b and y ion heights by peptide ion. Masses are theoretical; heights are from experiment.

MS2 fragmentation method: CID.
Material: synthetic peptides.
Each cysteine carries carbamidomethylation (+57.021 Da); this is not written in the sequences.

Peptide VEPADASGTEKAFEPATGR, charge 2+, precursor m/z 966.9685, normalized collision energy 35
501.278 22 y5
630.321 5 y6
675.836 1 y13^2
711.355 15 y14^2
768.868 1 y15^2
777.389 8 y7
848.426 12 y8
852.913 100 y17^2
917.434 2 y18^2
957.416 4 b10
976.521 5 y9
1105.564 3 y10
1156.548 2 b12
1206.611 3 y11
1263.633 5 y12
1303.616 3 b13
1350.665 5 y13
1421.702 4 y14
1432.659 7 b14
1536.729 1 y15
1704.819 1 y17

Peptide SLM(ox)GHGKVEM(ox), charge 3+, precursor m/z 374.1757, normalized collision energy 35
166.053 2 y1
201.123 9 b2
348.159 2 b3
358.673 4 y6^2
387.184 8 y7^2
460.702 100 y8^2
478.237 6 b9^2
517.244 12 y9^2
579.281 2 y5

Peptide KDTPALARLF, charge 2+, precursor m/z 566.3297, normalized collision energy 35
166.086 4 y1
244.129 17 b2
279.170 2 y2
310.200 1 y5^2
313.679 3 b6^2
345.177 22 b3
349.198 1 b7^2
394.245 9 y7^2
427.248 6 b8^2
435.271 16 y3
442.230 2 b4
444.769 13 y8^2
483.790 28 b9^2
502.282 2 y9^2
506.309 19 y4
513.267 8 b5
619.393 11 y5
626.351 5 b6
690.430 11 y6
697.388 3 b7
787.482 100 y7
853.489 4 b8
888.530 46 y8
966.573 8 b9
1003.557 43 y9

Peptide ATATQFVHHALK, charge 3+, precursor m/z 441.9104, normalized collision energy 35
173.092 5 b2
490.277 2 y8^2
540.801 14 y9^2
576.320 100 y10^2
589.309 2 b11^2
626.844 8 y11^2

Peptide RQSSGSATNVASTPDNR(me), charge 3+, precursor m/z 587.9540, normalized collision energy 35
258.630 6 b5^2
303.178 6 y2
308.656 2 y5^2
352.172 2 y6^2
372.199 2 b3
388.188 6 b8^2
418.204 2 y3
437.225 4 y8^2
445.210 9 b9^2
459.231 1 b4
494.744 98 b10^2
515.257 89 y4
516.253 16 b5
530.263 100 b11^2
544.770 2 y10^2
573.779 25 b12^2
580.289 2 y11^2
616.305 26 y5
624.302 58 b13^2
672.829 2 b14^2
674.322 2 b7
703.337 56 y6
730.342 1 b15^2
739.348 2 y15^2
774.374 63 y7
775.369 13 b8
873.442 3 y8
889.412 8 b9
987.485 1 y9
988.481 7 b10
1059.518 3 b11
1247.597 1 b13

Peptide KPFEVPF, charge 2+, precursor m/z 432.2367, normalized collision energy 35
166.086 13 y1
226.155 5 b2
263.139 91 y2
349.697 32 b6^2
362.207 11 y3
373.223 1 b3
502.266 11 b4
601.334 100 b5
638.318 3 y5
698.387 11 b6

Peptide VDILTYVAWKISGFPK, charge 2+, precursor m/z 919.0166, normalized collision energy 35
328.187 7 b3
391.234 5 y3
441.271 5 b4
448.255 12 y4
535.287 19 y5
542.318 5 b5
648.372 33 y6
695.392 2 b12^2
698.885 14 y12^2
705.382 17 b6
755.427 36 y13^2
776.466 45 y7
797.437 5 b14^2
804.450 24 b7
811.969 60 y14^2
845.964 5 b15^2
869.482 14 y15^2
875.487 17 b8
962.546 69 y8
1033.583 100 y9
1061.567 12 b9
1132.651 69 y10
1189.662 2 b10
1295.715 57 y11
1302.746 19 b11
1389.778 12 b12
1396.762 40 y12
1509.846 7 y13
1593.868 14 b14

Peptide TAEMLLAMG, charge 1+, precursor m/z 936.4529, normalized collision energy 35
504.285 1 y5
546.259 3 b5
635.326 2 y6
659.343 14 b6
730.380 54 b7
764.368 1 y7
861.421 100 b8

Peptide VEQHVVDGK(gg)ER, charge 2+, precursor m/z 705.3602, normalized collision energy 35
229.118 2 b2
304.162 3 y2
357.177 6 b3
494.236 19 b4
527.275 31 y8^2
546.299 6 y3
591.305 17 y9^2
593.304 53 b5
603.321 92 y4
655.826 9 y10^2
692.373 19 b6
718.348 39 y5
807.400 44 b7
817.416 100 y6
864.421 2 b8
916.485 41 y7
1053.544 18 y8
1106.559 2 b9
1181.602 2 y9
1235.601 3 b10

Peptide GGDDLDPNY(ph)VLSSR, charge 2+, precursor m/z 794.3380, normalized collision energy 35
262.151 5 y2
345.104 10 b4
349.183 25 y3
458.188 14 b5
462.267 12 y4
508.234 8 y8^2
561.336 23 y5
565.748 4 y9^2
573.215 23 b6
622.290 5 y10^2
670.268 9 b7
679.803 28 y11^2
737.317 13 y12^2
765.827 69 y13^2
784.311 5 b8
804.365 2 y6
918.408 5 y7
1015.461 100 y8
1027.340 12 b9
1126.409 12 b10
1130.488 54 y9
1239.493 10 b11
1243.572 4 y10
1326.525 9 b12
1358.599 1 y11
1413.557 2 b13

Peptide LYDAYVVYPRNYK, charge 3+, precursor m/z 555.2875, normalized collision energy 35
277.155 7 b2
392.182 2 b3
420.722 3 y6^2
463.219 1 b4
470.256 1 y7^2
519.790 3 y8^2
601.322 5 y9^2
636.840 5 y10^2
694.354 100 y11^2
775.886 17 y12^2

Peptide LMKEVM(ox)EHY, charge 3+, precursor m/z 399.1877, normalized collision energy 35
182.081 3 y1
245.132 4 b2
298.113 1 y4^2
347.647 1 y5^2
373.227 2 b3
448.183 2 y3
476.216 37 y7^2
502.269 1 b4
507.741 8 b8^2
541.736 100 y8^2
595.218 3 y4
823.329 4 y6

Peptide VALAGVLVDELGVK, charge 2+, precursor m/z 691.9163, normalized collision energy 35
246.181 2 y2
284.197 8 b3
303.203 11 y3
355.234 9 b4
412.255 13 b5
416.287 6 y4
511.324 37 b6
514.803 2 y10^2
545.329 11 y5
550.322 3 y11^2
606.864 24 y12^2
624.408 39 b7
642.382 4 y13^2
660.356 56 y6
723.476 25 b8
759.425 71 y7
838.503 8 b9
872.509 100 y8
967.546 7 b10
971.577 17 y9
1028.599 62 y10
1080.630 14 b11
1099.636 22 y11
1137.651 6 b12
1212.720 6 y12
1236.720 14 b13